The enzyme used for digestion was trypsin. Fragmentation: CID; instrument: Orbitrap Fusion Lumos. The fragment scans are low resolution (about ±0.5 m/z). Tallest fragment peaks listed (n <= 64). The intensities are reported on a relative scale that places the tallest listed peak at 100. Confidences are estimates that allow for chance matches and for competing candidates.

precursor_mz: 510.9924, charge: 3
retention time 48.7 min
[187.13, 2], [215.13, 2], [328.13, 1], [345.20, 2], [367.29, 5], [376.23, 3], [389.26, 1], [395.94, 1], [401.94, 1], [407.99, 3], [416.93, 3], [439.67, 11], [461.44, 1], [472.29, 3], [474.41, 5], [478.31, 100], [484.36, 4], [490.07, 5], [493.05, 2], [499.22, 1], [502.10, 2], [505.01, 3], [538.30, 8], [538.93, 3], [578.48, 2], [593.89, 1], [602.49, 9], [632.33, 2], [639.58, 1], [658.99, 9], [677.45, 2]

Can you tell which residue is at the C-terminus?
Lysine, written K.

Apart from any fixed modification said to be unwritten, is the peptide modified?
Yes. What should be reported: a TMT 6/10/11-plex tag on K8 and a TMT 6/10/11-plex tag on K9.

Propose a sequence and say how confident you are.
TLLQQDVK(tmt)K(tmt)
Estimated confidence: 0.99

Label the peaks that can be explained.
y1 at 376.23; y2++ at 367.29; y3++ at 416.93; y4++ at 474.41; y5++ at 538.30; y6++ at 602.49; y7++ at 658.99; y7+++ at 439.67; a2 at 187.13

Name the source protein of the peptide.
Selenoprotein K (SELENOK, Q9Y6D0), residues 40 to 48.

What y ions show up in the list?
y1, y2, y3, y4, y5, y6 and y7.

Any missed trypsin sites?
1, after K8.

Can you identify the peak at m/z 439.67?
At m/z 439.67 the ion is y7+++, which denotes the last 7 residues (LQQDVKK), charge 3+.